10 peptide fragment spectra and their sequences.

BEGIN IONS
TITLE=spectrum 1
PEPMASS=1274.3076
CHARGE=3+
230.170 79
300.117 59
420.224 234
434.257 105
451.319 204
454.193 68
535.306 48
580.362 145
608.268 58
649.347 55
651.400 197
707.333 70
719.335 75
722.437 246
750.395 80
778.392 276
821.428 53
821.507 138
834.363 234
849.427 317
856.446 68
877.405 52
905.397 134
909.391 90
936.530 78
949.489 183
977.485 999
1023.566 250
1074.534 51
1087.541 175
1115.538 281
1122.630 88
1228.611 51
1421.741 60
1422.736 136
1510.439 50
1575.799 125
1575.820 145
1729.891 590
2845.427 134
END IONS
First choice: (+304.21)-ETNEAQPPGPAPSDDAPLPGPGPSDVSDVAAEK(+304.21)
How sure: secure
Other contenders: n/a
Calculated mass: 3819.8936 Da
Precursor mass error: +1.9 ppm
Peaks accounted for: y1 = 451.319 | y2 = 580.362 | y3 = 651.400 | y4 = 722.437 | y5 = 821.507 | y6 = 936.530 | y7 = 1023.566 | y8 = 1122.630 | y11 = 1421.741 | y13 = 1575.820 | y15 = 1729.891 | b1 = 434.257 | b2 = 535.306 | b3 = 649.347 | b4 = 778.392 | b5 = 849.427 | b6 = 977.485 | b7 = 1074.534 | b9 = 1228.611 | y15-H2O++ = 856.446 | a4 = 750.395 | a5 = 821.428 | a6 = 949.489 | PSD internal = 300.117 | PPGPA internal = 420.224 | PGPSD internal = 454.193

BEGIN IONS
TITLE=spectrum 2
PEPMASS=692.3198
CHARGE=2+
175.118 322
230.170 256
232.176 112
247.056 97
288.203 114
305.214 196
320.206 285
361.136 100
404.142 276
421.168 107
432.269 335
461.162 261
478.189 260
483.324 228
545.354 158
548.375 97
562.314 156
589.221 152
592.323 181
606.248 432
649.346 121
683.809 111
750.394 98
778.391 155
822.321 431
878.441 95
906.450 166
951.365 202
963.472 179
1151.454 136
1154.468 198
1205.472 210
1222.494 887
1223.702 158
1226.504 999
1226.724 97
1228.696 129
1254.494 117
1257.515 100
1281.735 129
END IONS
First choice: [+304.2071]-QESEQGPC[+45.9877]R
How sure: probable
Other contenders: n/a
Peaks accounted for: y1 = 175.118 | y3 = 421.168 | y4 = 478.189 | y5 = 606.248 | y7 = 822.321 | y8 = 951.365 | b2 = 562.314 | b3 = 649.346 | b4 = 778.391 | b5 = 906.450 | b6 = 963.472 | y3-NH3 = 404.142 | y4-NH3 = 461.162 | y5-NH3 = 589.221 | a4 = 750.394 | precursor-NH3++ = 683.809 | tag ion = 305.214

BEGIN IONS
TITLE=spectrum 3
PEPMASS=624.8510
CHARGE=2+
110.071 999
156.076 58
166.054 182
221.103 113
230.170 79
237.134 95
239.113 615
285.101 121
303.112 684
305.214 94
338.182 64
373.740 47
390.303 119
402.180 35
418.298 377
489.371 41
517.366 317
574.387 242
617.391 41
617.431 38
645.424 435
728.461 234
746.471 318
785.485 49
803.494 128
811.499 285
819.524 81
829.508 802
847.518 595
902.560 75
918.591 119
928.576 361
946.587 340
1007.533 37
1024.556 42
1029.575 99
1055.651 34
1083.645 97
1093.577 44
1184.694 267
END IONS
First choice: (+304.21)-LVGATTVHM(+15.99)
How sure: secure
Other contenders: n/a
Calculated mass: 1247.6868 Da
Precursor mass error: +0.5 ppm
Peaks accounted for: y1 = 166.054 | y2 = 303.112 | y3 = 402.180 | b1 = 418.298 | b2 = 517.366 | b3 = 574.387 | b4 = 645.424 | b5 = 746.471 | b6 = 847.518 | b7 = 946.587 | b8 = 1083.645 | y2-CH4SO = 239.113 | y2-H2O = 285.101 | y3-CH4SO = 338.182 | b5-H2O = 728.461 | b6-H2O = 829.508 | b7-H2O = 928.576 | a1 = 390.303 | a2 = 489.371 | a4 = 617.431 | a6 = 819.524 | a7 = 918.591 | a8 = 1055.651 | VH internal = 237.134 | immonium H = 110.071 | tag ion = 305.214

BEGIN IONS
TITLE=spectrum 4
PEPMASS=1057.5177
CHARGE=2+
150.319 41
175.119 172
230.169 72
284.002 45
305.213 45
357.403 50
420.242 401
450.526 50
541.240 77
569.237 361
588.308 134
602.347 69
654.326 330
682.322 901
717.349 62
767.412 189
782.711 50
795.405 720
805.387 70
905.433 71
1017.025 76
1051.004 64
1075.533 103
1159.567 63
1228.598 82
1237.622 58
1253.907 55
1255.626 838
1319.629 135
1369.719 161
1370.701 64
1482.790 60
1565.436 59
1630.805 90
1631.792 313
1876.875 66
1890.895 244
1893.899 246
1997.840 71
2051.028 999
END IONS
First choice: [+304.2071]-DC[+45.9877]LIPM[+15.9949]GITSENVAER
How sure: probable
Other contenders: n/a
Peaks accounted for: y1 = 175.119 | y5 = 588.308 | y6 = 717.349 | y8 = 905.433 | y10 = 1075.533 | y12 = 1319.629 | b1 = 420.242 | b2 = 569.237 | b3 = 682.322 | b4 = 795.405 | y12-CH4SO = 1255.626 | a2 = 541.240 | a3 = 654.326 | a4 = 767.412 | tag ion = 305.213

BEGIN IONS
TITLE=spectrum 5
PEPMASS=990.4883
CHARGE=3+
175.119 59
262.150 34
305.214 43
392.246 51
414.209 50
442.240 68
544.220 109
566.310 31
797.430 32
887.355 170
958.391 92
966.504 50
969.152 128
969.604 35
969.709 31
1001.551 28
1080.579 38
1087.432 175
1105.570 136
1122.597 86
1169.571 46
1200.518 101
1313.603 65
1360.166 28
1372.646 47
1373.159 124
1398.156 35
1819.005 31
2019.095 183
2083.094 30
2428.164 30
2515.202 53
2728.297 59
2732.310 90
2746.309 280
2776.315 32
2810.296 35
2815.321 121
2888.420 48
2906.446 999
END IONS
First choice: [+304.2071]-SSSC[+45.9877]GDAELLGQATLPVGSPSRPM[+15.9949]SR
How sure: probable
Other contenders: n/a
Peaks accounted for: y1 = 175.119 | y2 = 262.150 | y20 = 2083.094 | b1 = 392.246 | b3 = 566.310 | b6 = 887.355 | b7 = 958.391 | b8 = 1087.432 | b9 = 1200.518 | b10 = 1313.603 | b25++ = 1398.156 | y4-CH4SO = 442.240 | y11-CH4SO = 1122.597 | y11-NH3 = 1169.571 | y18-CH4SO = 1819.005 | y20-CH4SO = 2019.095 | precursor-CH4SO+++ = 969.152 | tag ion = 305.214

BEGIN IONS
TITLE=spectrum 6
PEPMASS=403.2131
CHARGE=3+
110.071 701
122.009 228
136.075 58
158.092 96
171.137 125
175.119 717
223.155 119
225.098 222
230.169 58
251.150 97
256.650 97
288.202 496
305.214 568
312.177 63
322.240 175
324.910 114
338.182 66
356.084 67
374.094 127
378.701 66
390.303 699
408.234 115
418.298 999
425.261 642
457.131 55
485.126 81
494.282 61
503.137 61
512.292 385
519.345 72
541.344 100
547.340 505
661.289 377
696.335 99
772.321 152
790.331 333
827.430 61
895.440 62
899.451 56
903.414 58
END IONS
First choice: [+304.2071]-IEC[+45.9877]SHIR
How sure: probable
Other contenders: n/a
Peaks accounted for: y1 = 175.119 | y2 = 288.202 | y3 = 425.261 | y4 = 512.292 | y4++ = 256.650 | y5 = 661.289 | y6 = 790.331 | b1 = 418.298 | b2 = 547.340 | b3 = 696.335 | y1-NH3 = 158.092 | y3-NH3 = 408.234 | y4-H2O = 494.282 | y6-H2O = 772.321 | a1 = 390.303 | a2 = 519.345 | HI-CO internal = 223.155 | SH internal = 225.098 | HI internal = 251.150 | SHI internal = 338.182 | C[+45.9877]SH-H2O internal = 356.084 | C[+45.9877]SH internal = 374.094 | EC[+45.9877]SH internal = 503.137 | immonium H = 110.071 | tag ion = 305.214

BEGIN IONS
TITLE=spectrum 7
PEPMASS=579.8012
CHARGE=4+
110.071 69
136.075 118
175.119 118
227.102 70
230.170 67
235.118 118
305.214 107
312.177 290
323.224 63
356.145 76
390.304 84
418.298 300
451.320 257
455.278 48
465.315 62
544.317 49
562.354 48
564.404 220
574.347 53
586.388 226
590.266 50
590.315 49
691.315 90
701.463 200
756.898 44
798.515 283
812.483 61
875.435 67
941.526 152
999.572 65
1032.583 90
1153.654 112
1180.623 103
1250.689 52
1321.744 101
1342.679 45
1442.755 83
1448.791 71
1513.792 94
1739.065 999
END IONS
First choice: (+304.21)-VEVRPM(+15.99)M(+15.99)YVALTYDHR
How sure: secure
Other contenders: n/a
Calculated mass: 2315.1727 Da
Precursor mass error: +1.3 ppm
Peaks accounted for: y1 = 175.119 | y2 = 312.177 | y4 = 590.266 | y5 = 691.315 | y7 = 875.435 | b6 = 1032.583 | b7++ = 590.315 | b8 = 1342.679 | b10++ = 756.898 | b10-CH4SO = 1448.791 | immonium H = 110.071 | immonium Y = 136.075 | tag ion = 305.214

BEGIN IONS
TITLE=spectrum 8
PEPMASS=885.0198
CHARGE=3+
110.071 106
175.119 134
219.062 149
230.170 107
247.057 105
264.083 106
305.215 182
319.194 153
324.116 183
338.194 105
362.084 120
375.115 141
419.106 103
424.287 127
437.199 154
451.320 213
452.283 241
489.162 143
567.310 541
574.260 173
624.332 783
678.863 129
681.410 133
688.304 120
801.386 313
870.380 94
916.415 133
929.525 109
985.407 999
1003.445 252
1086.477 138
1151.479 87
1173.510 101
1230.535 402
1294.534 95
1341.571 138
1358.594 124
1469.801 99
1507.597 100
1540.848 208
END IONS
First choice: [+304.2071]-FDGPC[+45.9877]DPC[+45.9877]QGSM[+15.9949]SDLNHIC[+45.9877]R
How sure: probable
Other contenders: n/a
Peaks accounted for: y1 = 175.119 | y2 = 324.116 | y3 = 437.199 | y4 = 574.260 | y5 = 688.304 | y6 = 801.386 | y7 = 916.415 | y8 = 1003.445 | y11 = 1294.534 | b1 = 452.283 | b2 = 567.310 | b3 = 624.332 | b5 = 870.380 | b6 = 985.407 | y9-CH4SO = 1086.477 | y10-CH4SO = 1173.510 | y11-CH4SO = 1230.535 | y12-CH4SO = 1358.594 | y13-CH4SO = 1507.597 | a1 = 424.287 | PC[+45.9877]-CO internal = 219.062 | PC[+45.9877] internal = 247.057 | PC[+45.9877]D internal = 362.084 | PC[+45.9877]Q internal = 375.115 | DGPC[+45.9877] internal = 419.106 | immonium H = 110.071 | tag ion = 305.215

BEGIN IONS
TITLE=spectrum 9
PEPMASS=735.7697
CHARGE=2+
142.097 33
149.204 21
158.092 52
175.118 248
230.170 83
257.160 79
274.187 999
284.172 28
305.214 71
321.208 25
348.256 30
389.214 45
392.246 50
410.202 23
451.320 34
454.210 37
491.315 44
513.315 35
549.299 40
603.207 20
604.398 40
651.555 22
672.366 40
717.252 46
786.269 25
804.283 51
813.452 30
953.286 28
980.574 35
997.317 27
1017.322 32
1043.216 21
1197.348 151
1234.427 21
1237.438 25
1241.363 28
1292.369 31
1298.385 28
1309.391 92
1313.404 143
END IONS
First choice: [+304.2071]-C[+45.9877]C[+45.9877]NSC[+45.9877]EDVR
How sure: probable
Other contenders: n/a
Peaks accounted for: y1 = 175.118 | y2 = 274.187 | y3 = 389.214 | y8 = 1017.322 | b1 = 454.210 | b2 = 603.207 | b3 = 717.252 | b4 = 804.283 | b5 = 953.286 | b7 = 1197.348 | y1-NH3 = 158.092 | y2-NH3 = 257.160 | b4-H2O = 786.269 | tag ion = 305.214

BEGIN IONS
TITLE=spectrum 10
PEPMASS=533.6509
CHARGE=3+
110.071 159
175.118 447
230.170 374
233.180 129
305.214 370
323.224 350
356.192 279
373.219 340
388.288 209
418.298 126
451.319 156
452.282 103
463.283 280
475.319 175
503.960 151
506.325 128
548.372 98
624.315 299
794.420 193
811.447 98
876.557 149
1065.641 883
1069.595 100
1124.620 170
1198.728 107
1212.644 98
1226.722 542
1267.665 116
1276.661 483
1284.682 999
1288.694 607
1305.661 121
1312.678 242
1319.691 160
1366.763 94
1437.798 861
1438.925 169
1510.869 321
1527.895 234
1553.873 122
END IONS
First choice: [+304.2071]-GLC[+45.9877]VAK[+304.2071]PTR
How sure: probable
Other contenders: n/a
Peaks accounted for: y1 = 175.118 | y3 = 373.219 | y5 = 876.557 | y7 = 1124.620 | b2 = 475.319 | b3 = 624.315 | b5 = 794.420 | b6 = 1226.722 | y3-NH3 = 356.192 | a6 = 1198.728 | tag ion = 305.214

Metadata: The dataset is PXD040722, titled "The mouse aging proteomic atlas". Biological source: Mus musculus. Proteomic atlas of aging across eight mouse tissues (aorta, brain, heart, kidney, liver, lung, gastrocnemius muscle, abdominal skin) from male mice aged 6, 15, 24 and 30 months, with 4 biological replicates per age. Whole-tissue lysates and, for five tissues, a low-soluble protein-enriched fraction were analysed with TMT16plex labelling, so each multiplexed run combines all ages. Digest: trypsin. Note that the instrument was Orbitrap Fusion Lumos.